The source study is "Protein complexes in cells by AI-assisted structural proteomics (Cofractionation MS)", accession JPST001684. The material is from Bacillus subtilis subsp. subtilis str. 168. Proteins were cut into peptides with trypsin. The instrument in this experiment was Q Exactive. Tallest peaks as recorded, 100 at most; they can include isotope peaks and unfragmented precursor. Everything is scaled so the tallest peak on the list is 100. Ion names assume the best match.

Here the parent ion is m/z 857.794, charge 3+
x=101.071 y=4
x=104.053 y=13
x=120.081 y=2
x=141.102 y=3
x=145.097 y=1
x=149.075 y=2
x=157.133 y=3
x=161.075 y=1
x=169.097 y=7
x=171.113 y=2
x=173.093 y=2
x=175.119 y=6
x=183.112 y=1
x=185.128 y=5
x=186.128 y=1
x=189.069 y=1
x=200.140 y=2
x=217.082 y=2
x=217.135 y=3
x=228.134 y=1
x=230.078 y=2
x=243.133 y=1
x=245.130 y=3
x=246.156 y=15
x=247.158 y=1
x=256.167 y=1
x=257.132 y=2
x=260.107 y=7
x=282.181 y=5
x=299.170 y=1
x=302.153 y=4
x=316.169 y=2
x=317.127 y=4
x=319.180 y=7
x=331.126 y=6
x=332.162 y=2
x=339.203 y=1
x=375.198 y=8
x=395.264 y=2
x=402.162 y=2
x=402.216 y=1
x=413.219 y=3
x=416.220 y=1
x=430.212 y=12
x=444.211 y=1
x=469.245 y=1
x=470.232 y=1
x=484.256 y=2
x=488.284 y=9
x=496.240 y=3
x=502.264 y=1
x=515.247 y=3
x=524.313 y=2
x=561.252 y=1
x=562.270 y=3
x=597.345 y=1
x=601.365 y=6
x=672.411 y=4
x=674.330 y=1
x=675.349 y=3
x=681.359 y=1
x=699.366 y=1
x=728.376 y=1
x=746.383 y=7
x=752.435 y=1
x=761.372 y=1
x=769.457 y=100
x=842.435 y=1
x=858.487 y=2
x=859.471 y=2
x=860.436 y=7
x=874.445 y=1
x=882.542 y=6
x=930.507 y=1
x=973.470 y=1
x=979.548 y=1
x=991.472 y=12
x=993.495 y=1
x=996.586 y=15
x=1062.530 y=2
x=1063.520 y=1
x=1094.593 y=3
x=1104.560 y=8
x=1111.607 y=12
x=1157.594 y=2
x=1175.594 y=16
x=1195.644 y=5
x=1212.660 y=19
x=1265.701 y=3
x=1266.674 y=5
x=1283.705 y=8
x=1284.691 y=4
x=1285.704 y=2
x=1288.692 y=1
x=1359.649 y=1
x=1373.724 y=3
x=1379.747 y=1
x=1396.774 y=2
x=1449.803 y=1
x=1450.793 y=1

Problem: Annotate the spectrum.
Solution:
y1 175.119
y2 246.156
y3 375.198
y4 488.284
y5 601.365
y6 672.411
y7 769.457
y8 882.542
y9 996.586
y10 1111.607
y11 1212.660
y12 1283.705
y13 1396.774
b2 171.113
b3 302.153
b4 430.212
b6 674.330
b7 761.372
b8 860.436
b9 991.472
b10 1104.560
b11 1175.594
b12 1288.692
y7-NH3 752.435
y9-NH3 979.548
y10-NH3 1094.593
y11-NH3 1195.644
y12-H2O 1265.701
y12-NH3 1266.674
y13-NH3 1379.747
y14-H2O 1449.803
y14-NH3 1450.793
b8-H2O 842.435
b9-H2O 973.470
b11-H2O 1157.594
a4 402.216
PA-CO internal 141.102
AT-CO internal 145.097
LA-CO internal 157.133
GM-CO internal 161.075
PA internal 169.097
AT internal 173.093
LA internal 185.128
GM internal 189.069
NL-CO internal 200.140
TD internal 217.082
PF-CO internal 217.135
NL internal 228.134
DN internal 230.078
IE internal 243.133
PF internal 245.130
ALA internal 256.167
MQ internal 260.107
LPA internal 282.181
MLA internal 316.169
GMQ internal 317.127
TDN internal 331.126
PFS internal 332.162
LPAI internal 395.264
ATDN internal 402.162
TDNL internal 444.211
PFSVM internal 562.270
Imm-Q 101.071
Imm-M 104.053
Imm-F 120.081
y2 M+1 247.158

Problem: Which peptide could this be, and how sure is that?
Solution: IGMQPFSVMLALATDNLPAIIEAR (0.99)

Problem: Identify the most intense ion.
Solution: m/z 769.457, ion y7, the last 7 residues (PAIIEAR), charge 1+.

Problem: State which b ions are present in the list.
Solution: b2, b3, b4, b6, b7, b8, b9, b10, b11 and b12.

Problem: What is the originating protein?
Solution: Uncharacterized HTH-type transcriptional regulator YcbG (ycbG, P42239), residues 85 to 108.